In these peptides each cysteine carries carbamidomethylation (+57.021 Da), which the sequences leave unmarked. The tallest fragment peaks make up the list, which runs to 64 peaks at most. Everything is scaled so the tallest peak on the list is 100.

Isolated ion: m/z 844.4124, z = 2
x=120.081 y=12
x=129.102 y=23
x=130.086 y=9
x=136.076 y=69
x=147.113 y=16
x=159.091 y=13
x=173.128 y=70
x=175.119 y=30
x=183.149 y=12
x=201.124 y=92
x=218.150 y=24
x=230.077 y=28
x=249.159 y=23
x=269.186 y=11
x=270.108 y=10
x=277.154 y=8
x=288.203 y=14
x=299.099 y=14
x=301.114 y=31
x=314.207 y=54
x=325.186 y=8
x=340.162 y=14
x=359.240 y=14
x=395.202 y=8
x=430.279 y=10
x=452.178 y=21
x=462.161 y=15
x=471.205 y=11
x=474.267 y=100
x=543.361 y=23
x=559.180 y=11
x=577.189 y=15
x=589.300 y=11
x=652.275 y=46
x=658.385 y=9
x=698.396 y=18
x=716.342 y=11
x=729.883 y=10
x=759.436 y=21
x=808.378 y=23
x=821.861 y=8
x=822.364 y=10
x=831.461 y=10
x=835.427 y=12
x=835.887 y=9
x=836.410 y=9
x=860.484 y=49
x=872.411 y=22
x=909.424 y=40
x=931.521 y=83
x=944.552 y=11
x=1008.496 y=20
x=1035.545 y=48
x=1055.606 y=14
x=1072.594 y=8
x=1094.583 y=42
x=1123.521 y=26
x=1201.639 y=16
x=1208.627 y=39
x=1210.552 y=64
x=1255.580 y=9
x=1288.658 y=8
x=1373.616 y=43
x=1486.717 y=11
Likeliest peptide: NDAWEQLKNELEAK
Estimated probability: 0.90
Mods: none
Molecular formula: C73H114N20O26
Theoretical neutral mass: 1686.8213 Da
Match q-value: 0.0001
Peak labels: 147.113 [y1 +K] | 218.150 [y2 +A] | 831.461 [y7] | 1072.594 [y9 +QL] | 1201.639 [y10 +E] | 729.883 [y12++ +AW] | 230.077 [b2 +ND] | 301.114 [b3 +A] | 129.102 [y1-H2O] | 130.086 [y1-NH3] | 201.124 [y2-NH3] | 1210.552 [b10-H2O] | 159.091 [imm(W)]
Looks chimeric with: SNGGYNYATTDLAALR (2+, m/z 843.91): 175.119 [y1] | 288.203 [y2] | 359.240 [y3] | 430.279 [y4] | 543.361 [y5] | 658.385 [y6] | 759.436 [y7] | 860.484 [y8] | 931.521 [y9] | 1094.583 [y10] | 1208.627 [y11]

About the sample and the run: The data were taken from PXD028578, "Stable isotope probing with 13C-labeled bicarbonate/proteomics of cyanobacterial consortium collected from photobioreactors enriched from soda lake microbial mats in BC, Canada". Experimental condition: organism: cyanobacterial consortium (Candidatus Phormidium alkaliphilum with heterotrophic bacteria); material: cell pellet; treatment: 13C-bicarbonate (2% 13C); setting: stirred photobioreactor, 16:8 h light:dark. The digestion used trypsin. The measurements used Q Exactive as the mass spectrometer and HCD for fragmentation.